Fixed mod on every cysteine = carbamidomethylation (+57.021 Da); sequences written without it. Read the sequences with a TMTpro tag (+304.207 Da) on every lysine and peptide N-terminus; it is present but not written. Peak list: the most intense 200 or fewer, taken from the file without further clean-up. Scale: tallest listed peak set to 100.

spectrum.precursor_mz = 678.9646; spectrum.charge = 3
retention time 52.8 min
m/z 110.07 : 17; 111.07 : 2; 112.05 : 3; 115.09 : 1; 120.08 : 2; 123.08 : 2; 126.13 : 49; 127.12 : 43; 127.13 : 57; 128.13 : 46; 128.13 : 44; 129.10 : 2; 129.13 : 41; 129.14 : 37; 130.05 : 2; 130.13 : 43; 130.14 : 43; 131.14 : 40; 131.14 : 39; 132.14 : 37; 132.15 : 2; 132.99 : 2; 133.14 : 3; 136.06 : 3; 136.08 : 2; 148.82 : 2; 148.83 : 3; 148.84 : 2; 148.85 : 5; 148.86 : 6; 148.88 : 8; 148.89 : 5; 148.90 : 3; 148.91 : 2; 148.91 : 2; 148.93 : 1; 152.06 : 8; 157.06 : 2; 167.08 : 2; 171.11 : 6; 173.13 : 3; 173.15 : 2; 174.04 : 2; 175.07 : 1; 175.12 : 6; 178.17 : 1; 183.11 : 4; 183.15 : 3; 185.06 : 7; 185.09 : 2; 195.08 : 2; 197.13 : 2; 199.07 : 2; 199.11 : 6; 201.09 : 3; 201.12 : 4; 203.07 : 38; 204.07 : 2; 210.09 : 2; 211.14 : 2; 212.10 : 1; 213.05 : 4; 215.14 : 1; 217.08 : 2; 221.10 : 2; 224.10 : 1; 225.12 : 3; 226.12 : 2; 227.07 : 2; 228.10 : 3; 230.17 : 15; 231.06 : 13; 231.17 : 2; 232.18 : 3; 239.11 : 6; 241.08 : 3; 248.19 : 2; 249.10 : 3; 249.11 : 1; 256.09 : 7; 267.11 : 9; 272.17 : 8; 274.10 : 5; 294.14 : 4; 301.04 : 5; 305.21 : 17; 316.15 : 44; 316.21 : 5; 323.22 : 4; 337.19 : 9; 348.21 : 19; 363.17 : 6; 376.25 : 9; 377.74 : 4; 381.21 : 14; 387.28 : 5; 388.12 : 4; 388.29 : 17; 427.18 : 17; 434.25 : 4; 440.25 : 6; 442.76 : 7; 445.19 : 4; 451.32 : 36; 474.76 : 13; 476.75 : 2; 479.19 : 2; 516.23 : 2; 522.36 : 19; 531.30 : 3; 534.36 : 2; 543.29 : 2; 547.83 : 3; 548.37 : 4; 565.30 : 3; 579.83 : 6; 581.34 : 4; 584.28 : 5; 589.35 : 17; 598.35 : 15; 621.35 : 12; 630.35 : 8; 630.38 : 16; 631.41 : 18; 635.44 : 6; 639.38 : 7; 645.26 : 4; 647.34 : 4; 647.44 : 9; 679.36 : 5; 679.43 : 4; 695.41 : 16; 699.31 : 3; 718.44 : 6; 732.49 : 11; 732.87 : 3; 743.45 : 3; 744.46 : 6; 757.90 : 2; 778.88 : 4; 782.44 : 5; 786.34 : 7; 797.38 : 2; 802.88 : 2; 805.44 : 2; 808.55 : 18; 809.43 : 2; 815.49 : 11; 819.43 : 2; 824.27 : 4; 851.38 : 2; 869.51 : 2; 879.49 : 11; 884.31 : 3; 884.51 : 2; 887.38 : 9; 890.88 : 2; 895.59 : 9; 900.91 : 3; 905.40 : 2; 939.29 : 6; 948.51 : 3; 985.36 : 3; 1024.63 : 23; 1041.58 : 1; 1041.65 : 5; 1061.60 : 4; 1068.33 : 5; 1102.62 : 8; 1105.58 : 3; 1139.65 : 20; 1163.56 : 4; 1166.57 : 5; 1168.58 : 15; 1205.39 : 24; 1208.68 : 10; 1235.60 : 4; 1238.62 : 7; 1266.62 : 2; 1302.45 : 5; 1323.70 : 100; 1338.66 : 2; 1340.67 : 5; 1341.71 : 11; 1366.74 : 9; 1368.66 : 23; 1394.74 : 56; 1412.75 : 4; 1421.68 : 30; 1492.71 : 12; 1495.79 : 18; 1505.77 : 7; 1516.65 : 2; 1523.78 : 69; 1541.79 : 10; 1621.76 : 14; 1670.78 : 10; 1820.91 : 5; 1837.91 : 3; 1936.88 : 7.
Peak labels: 301.04 y2, 376.25 b1, 808.55 b2, 895.59 b3, 1024.63 b4, 1139.65 b5, 1421.68 b7, 1492.71 b8, 1621.76 b9, 203.07 y2-H3PO4, 316.15 y3-H3PO4, 445.19 y4-H3PO4, 516.23 y5-H3PO4, 1208.68 b6-H3PO4, 1323.70 b7-H3PO4, 1394.74 b8-H3PO4, 1523.78 b9-H3PO4, 305.21 cleaved tag, 126.13 reporter ion, 127.12 reporter ion, 127.13 reporter ion, 128.13 reporter ion, 128.13 reporter ion, 129.13 reporter ion, 129.14 reporter ion, 130.13 reporter ion, 130.14 reporter ion, 131.14 reporter ion, 131.14 reporter ion, 132.14 reporter ion, 132.15 reporter ion, 133.14 reporter ion, 204.07 y2-H3PO4 M+1
Possible peptides:
1) AKSEDS(+79.97)DAELS(+79.97)D, 99%
Elemental formula: C65[13C]14H131N15[15N]4O38P2 | Precursor error: -0.4 ppm | Bonds covered: 9 of 11 | Source protein: Zinc finger MYM-type protein 4 (Zmym4, A2A791) | Location: 1538-1549 | Organism: Mus musculus | Precursor neutral mass: 2033.872 Da | Residues the ladder does not order: S6-D7, S11-D12

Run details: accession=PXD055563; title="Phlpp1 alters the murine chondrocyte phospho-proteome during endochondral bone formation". The sample analysed here came from Mus musculus. Recorded for this sample: material: chondrocytes; extract: phosphopeptide enriched (Fe-NTA); fraction: 12. The proteins underwent trypsin digestion. The instrument used was Orbitrap Fusion Lumos.